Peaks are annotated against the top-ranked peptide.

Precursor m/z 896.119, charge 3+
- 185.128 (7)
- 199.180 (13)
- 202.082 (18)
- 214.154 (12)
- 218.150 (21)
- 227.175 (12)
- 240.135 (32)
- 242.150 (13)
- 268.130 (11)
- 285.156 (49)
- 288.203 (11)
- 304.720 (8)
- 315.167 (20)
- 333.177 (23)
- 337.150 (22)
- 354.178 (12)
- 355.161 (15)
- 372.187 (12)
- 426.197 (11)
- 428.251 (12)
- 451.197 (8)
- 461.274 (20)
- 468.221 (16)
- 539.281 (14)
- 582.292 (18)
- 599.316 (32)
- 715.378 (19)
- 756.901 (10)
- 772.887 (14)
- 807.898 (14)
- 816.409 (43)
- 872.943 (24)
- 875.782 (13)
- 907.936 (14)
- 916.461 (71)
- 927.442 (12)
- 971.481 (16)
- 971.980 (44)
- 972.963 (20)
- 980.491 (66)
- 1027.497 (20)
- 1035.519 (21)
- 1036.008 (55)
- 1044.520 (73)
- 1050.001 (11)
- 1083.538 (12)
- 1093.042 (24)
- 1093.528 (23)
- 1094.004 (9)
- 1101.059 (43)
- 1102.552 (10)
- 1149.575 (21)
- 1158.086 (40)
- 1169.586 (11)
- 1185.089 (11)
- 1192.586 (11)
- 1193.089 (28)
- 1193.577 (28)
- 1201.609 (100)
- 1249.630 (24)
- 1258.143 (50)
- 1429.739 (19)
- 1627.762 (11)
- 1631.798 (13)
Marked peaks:
185.128  AL internal
202.082  SN internal
214.154  LQ-CO internal
218.150  y2
242.150  LQ internal
268.130  b2-NH3
285.156  b2
315.167  y3-H2O
333.177  y3
354.178  b3-H2O
355.161  b3-NH3
372.187  b3
428.251  ISNL internal
461.274  y4
468.221  b4-H2O
582.292  b5-NH3
599.316  b5
715.378  y13^2
772.887  y14^2
807.898  y15-NH3^2
816.409  y15^2
872.943  y16^2
916.461  y17^2
971.481  y18-H2O^2
971.980  y18-NH3^2
980.491  y18^2
1035.519  y19-H2O^2
1036.008  y19-NH3^2
1044.520  y19^2
1101.059  y20^2
1149.575  y21-NH3^2
1158.086  y21^2
1192.586  y22-H2O^2
1193.089  y22-NH3^2
1201.609  y22^2
1249.630  y23-NH3^2
1258.143  y23^2
1429.739  y13
1631.798  y15
Top hit: (+43.01)-QISNLQQSISDAEQRGENALKDAK
ID confidence: 0.80

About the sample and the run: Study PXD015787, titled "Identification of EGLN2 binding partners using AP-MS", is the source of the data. The sample was prepared from Homo sapiens. Sample details: material: cell lysate GST pull-down; extract: GST affinity purification, tryptic peptides. Cleaved with trypsin. Instrument and fragmentation method: Q Exactive, HCD.